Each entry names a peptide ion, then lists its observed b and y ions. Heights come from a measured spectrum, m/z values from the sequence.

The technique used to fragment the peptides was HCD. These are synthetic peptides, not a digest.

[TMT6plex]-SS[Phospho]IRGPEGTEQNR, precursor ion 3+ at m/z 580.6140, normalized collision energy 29
> 175.119 : 10 <y1>
> 317.202 : 2 <b1>
> 377.197 : 49 <b4^2>
> 405.707 : 12 <b5^2>
> 417.220 : 6 <y3>
> 465.717 : 3 <y8^2>
> 484.201 : 16 <b2>
> 494.228 : 2 <y9^2>
> 518.755 : 9 <b7^2>
> 546.263 : 3 <y4>
> 547.266 : 4 <b8^2>
> 572.279 : 19 <y10^2>
> 628.821 : 100 <y11^2>
> 662.311 : 7 <b10^2>
> 704.332 : 14 <y6>
> 726.340 : 3 <b11^2>
> 783.362 : 4 <b12^2>
> 930.428 : 7 <y8>
> 987.449 : 20 <y9>

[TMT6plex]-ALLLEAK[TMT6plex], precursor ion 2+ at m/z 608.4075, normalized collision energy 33
> 301.207 : 82 <b1>
> 376.276 : 57 <y1>
> 414.291 : 100 <b2>
> 447.313 : 78 <y2>
> 527.375 : 79 <b3>
> 576.355 : 72 <y3>
> 640.460 : 57 <b4>
> 689.440 : 82 <y4>
> 769.502 : 56 <b5>
> 802.524 : 83 <y5>
> 840.539 : 27 <b6>
> 915.608 : 55 <y6>

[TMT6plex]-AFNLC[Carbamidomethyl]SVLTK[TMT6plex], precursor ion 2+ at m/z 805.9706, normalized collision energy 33
> 301.207 : 62 <b1>
> 376.276 : 100 <y1>
> 448.276 : 41 <b2>
> 477.323 : 50 <y2>
> 562.319 : 47 <b3>
> 590.407 : 58 <y3>
> 675.403 : 47 <b4>
> 689.476 : 20 <y4>
> 776.508 : 38 <y5>
> 835.433 : 21 <b5>
> 922.465 : 27 <b6>
> 936.539 : 60 <y6>
> 1021.534 : 30 <b7>
> 1049.623 : 24 <y7>
> 1134.618 : 26 <b8>
> 1163.666 : 27 <y8>
> 1235.666 : 19 <b9>
> 1310.734 : 23 <y9>

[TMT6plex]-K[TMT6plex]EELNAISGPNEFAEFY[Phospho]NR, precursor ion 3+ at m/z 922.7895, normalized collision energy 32
> 175.119 : 6 <y1>
> 289.162 : 3 <y2>
> 358.739 : 5 <b2^2>
> 423.260 : 11 <b3^2>
> 479.802 : 7 <b4^2>
> 532.192 : 7 <y3>
> 536.824 : 46 <b5^2>
> 572.342 : 100 <b6^2>
> 587.428 : 3 <b1>
> 628.884 : 72 <b7^2>
> 672.400 : 33 <b8^2>
> 679.260 : 16 <y4>
> 683.777 : 11 <y10^2>
> 700.911 : 21 <b9^2>
> 712.288 : 5 <y11^2>
> 716.471 : 2 <b2>
> 755.804 : 4 <y12^2>
> 806.459 : 9 <b11^2>
> 808.303 : 8 <y5>
> 845.513 : 3 <b3>
> 870.980 : 17 <b12^2>
> 879.340 : 24 <y6>
> 944.514 : 7 <b13^2>
> 958.597 : 4 <b4>
> 980.033 : 5 <b14^2>
> 1026.408 : 21 <y7>
> 1044.554 : 4 <b15^2>
> 1072.640 : 6 <b5>
> 1118.089 : 2 <b16^2>
> 1143.677 : 12 <b6>
> 1155.451 : 5 <y8>
> 1239.603 : 1 <b17^2>
> 1256.761 : 12 <b7>
> 1269.494 : 5 <y9>
> 1296.625 : 2 <b18^2>
> 1366.546 : 10 <y10>
> 1400.815 : 6 <b9>
> 1423.568 : 11 <y11>
> 1510.600 : 25 <y12>
> 1623.684 : 3 <y13>
> 1694.721 : 2 <y14>

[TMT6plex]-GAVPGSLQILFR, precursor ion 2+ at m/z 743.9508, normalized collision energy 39
> 175.119 : 38 <y1>
> 287.192 : 17 <b1>
> 322.187 : 7 <y2>
> 358.229 : 93 <b2>
> 435.271 : 7 <y3>
> 457.297 : 100 <b3>
> 515.806 : 2 <y9^2>
> 548.355 : 5 <y4>
> 611.371 : 5 <b5>
> 676.414 : 2 <y5>
> 698.403 : 21 <b6>
> 811.488 : 14 <b7>
> 933.552 : 5 <y8>
> 939.546 : 24 <b8>
> 1030.604 : 69 <y9>
> 1052.630 : 7 <b9>
> 1129.673 : 7 <y10>
> 1165.714 : 2 <b10>
> 1200.710 : 5 <y11>
> 1312.783 : 5 <b11>

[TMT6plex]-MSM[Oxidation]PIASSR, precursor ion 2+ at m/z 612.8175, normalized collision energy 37
> 175.119 : 100 <y1>
> 262.151 : 17 <y2>
> 349.183 : 13 <y3>
> 361.211 : 72 <b1>
> 448.243 : 61 <b2>
> 533.304 : 6 <y5>
> 595.278 : 57 <b3>
> 630.357 : 78 <y6>
> 805.415 : 13 <b5>
> 864.424 : 13 <y8>
> 876.452 : 9 <b6>
> 963.484 : 6 <b7>

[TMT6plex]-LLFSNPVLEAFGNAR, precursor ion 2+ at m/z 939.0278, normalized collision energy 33
> 175.119 : 22 <y1>
> 246.156 : 6 <y2>
> 343.254 : 100 <b1>
> 360.199 : 2 <y3>
> 417.220 : 9 <y4>
> 456.338 : 81 <b2>
> 564.289 : 7 <y5>
> 603.407 : 40 <b3>
> 635.326 : 31 <y6>
> 690.439 : 23 <b4>
> 764.369 : 9 <y7>
> 804.482 : 44 <b5>
> 877.453 : 10 <y8>
> 901.534 : 4 <b6>
> 976.521 : 3 <y9>
> 1000.603 : 11 <b7>
> 1073.574 : 32 <y10>
> 1113.687 : 7 <b8>
> 1187.617 : 10 <y11>
> 1242.729 : 7 <b9>
> 1274.649 : 15 <y12>
> 1313.767 : 3 <b10>
> 1421.717 : 14 <y13>
> 1534.801 : 10 <y14>

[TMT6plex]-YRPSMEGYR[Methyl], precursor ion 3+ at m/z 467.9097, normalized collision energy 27
> 189.135 : 68 <y1>
> 269.635 : 3 <y4^2>
> 275.171 : 100 <b2^2>
> 323.697 : 7 <b3^2>
> 335.155 : 6 <y5^2>
> 352.198 : 7 <y2>
> 367.213 : 12 <b4^2>
> 393.234 : 9 <b1>
> 409.219 : 83 <y3>
> 427.197 : 37 <y7^2>
> 432.734 : 6 <b5^2>
> 497.255 : 53 <b6^2>
> 505.248 : 7 <y8^2>
> 525.766 : 26 <b7^2>
> 538.262 : 73 <y4>
> 549.335 : 11 <b2>
> 607.297 : 68 <b8^2>
> 669.302 : 29 <y5>
> 756.334 : 12 <y6>
> 853.387 : 29 <y7>

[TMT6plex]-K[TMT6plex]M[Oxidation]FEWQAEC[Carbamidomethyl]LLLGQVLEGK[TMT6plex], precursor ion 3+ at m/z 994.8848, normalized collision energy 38
> 294.218 : 3 <b1^2>
> 367.735 : 1 <b2^2>
> 376.276 : 31 <y1>
> 433.297 : 100 <y2>
> 441.270 : 3 <b3^2>
> 505.791 : 20 <b4^2>
> 562.340 : 67 <y3>
> 587.428 : 13 <b1>
> 598.831 : 14 <b5^2>
> 662.860 : 47 <b6^2>
> 675.424 : 85 <y4>
> 698.378 : 37 <b7^2>
> 734.464 : 2 <b2>
> 762.900 : 57 <b8^2>
> 774.492 : 43 <y5>
> 842.915 : 72 <b9^2>
> 881.532 : 3 <b3>
> 899.457 : 28 <b10^2>
> 902.551 : 15 <y6>
> 955.999 : 12 <b11^2>
> 959.572 : 81 <y7>
> 1010.575 : 12 <b4>
> 1012.541 : 4 <b12^2>
> 1072.656 : 35 <y8>
> 1185.740 : 15 <y9>
> 1196.654 : 6 <b5>
> 1298.824 : 4 <y10>
> 1324.712 : 8 <b6>
> 1395.750 : 4 <b7>
> 1458.855 : 3 <y11>
> 1524.792 : 5 <b8>
> 1587.898 : 2 <y12>
> 1658.935 : 2 <y13>
> 1797.907 : 2 <b10>

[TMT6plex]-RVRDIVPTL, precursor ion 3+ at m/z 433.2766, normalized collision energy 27
> 132.102 : 29 <y1>
> 233.150 : 4 <y2>
> 321.224 : 2 <b3^2>
> 330.202 : 20 <y3>
> 378.738 : 24 <b4^2>
> 429.271 : 2 <y4>
> 435.280 : 18 <b5^2>
> 484.814 : 100 <b6^2>
> 533.340 : 3 <b7^2>
> 542.355 : 2 <y5>
> 583.864 : 65 <b8^2>

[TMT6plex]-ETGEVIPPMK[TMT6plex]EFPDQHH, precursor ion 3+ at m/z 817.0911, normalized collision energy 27
> 156.077 : 90 <y1>
> 293.136 : 15 <y2>
> 359.213 : 10 <b1>
> 421.194 : 15 <y3>
> 633.274 : 15 <y5>
> 646.325 : 25 <b4>
> 745.393 : 70 <b5>
> 770.944 : 10 <b10^2>
> 780.342 : 5 <y6>
> 796.398 : 65 <y11^2>
> 835.465 : 30 <b11^2>
> 858.477 : 100 <b6>
> 909.000 : 35 <b12^2>
> 1015.039 : 65 <b14^2>
> 1079.069 : 50 <b15^2>
> 1147.598 : 40 <b16^2>
> 1591.789 : 5 <y11>

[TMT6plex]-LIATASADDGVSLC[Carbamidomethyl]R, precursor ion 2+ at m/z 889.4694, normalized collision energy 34
> 175.119 : 16 <y1>
> 335.150 : 4 <y2>
> 343.254 : 79 <b1>
> 448.234 : 4 <y3>
> 456.338 : 51 <b2>
> 527.375 : 35 <b3>
> 535.266 : 7 <y4>
> 628.423 : 20 <b4>
> 691.356 : 100 <y6>
> 699.460 : 15 <b5>
> 786.492 : 10 <b6>
> 806.383 : 40 <y7>
> 857.529 : 11 <b7>
> 921.409 : 5 <y8>
> 972.556 : 17 <b8>
> 992.447 : 5 <y9>
> 1079.479 : 12 <y10>
> 1087.583 : 21 <b9>
> 1144.605 : 7 <b10>
> 1150.516 : 11 <y11>
> 1243.673 : 4 <b11>
> 1251.563 : 11 <y12>
> 1322.600 : 20 <y13>
> 1435.685 : 14 <y14>